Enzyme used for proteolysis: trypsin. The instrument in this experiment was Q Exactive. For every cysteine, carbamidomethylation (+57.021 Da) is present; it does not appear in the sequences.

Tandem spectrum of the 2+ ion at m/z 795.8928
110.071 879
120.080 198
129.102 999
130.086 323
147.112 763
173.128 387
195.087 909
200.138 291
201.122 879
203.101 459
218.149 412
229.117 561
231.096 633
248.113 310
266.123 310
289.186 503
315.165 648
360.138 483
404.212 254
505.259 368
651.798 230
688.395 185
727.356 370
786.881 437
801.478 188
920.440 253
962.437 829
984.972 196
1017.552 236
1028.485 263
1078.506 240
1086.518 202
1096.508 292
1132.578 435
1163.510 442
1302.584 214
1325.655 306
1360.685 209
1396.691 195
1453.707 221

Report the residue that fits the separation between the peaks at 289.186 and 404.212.
A residue mass of 115.027, that of aspartate (D), matches the observed gap of 115.026.

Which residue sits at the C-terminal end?
Lysine, symbol K.

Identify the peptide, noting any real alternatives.
HGATKDESFITDAAK
Estimated confidence: 99%
Not ruled out: none found

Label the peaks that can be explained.
immonium H (110.071) | immonium F (120.080) | y1-H2O+ (129.102) | y1-NH3+ (130.086) | y1+ (147.112) | b2+ (195.087) | y2-H2O+ (200.138) | y2-NH3+ (201.122) | y2+ (218.149) | b3-H2O+ (248.113) | b3+ (266.123) | y3+ (289.186) | y4+ (404.212) | y5+ (505.259) | b12++ (651.798) | y14++ (727.356) | parent-H2O++ (786.881) | y10-H2O+ (1078.506) | b10+ (1086.518) | y10+ (1096.508) | b12+ (1302.584) | y12+ (1325.655) | y13+ (1396.691) | y14+ (1453.707)

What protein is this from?
Ubiquitin carboxyl-terminal hydrolase (UCHL1, A0A671YXK2), residues 183 to 197.

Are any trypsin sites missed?
After K5; 1 in total.